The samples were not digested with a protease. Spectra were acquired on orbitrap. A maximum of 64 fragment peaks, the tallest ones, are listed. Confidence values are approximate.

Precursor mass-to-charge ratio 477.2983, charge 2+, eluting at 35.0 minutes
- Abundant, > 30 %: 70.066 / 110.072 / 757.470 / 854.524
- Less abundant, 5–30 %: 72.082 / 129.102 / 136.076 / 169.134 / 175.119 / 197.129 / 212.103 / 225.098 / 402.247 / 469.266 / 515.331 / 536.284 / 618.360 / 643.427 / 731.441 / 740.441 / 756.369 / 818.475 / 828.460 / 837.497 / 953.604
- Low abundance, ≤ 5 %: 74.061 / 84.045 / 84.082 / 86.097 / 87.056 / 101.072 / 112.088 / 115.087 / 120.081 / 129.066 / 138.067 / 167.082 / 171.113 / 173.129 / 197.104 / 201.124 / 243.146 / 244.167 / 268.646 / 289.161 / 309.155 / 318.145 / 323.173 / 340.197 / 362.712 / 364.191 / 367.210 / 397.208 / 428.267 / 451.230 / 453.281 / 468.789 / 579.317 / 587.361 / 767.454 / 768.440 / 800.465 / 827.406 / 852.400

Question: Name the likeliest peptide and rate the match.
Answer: VPNKIINR
P(correct): 99%
Lower-ranked matches: none found

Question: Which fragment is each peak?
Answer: 70.066: P immonium | 72.082: V immonium | 84.082: K-17 immonium | 86.097: L/I immonium | 87.056: N immonium | 112.088: R-17 immonium | 169.134: a2 | 175.119: y1 | 197.129: b2 | 212.103: int. PN | 243.146: int. NK | 289.161: y2 | 340.197: int. PNK | 402.247: y3 | 453.281: int. PNKI | 468.789: precursor-17^2 | 515.331: y4 | 643.427: y5 | 740.441: y6-17 | 757.470: y6 | 837.497: y7-17 | 854.524: y7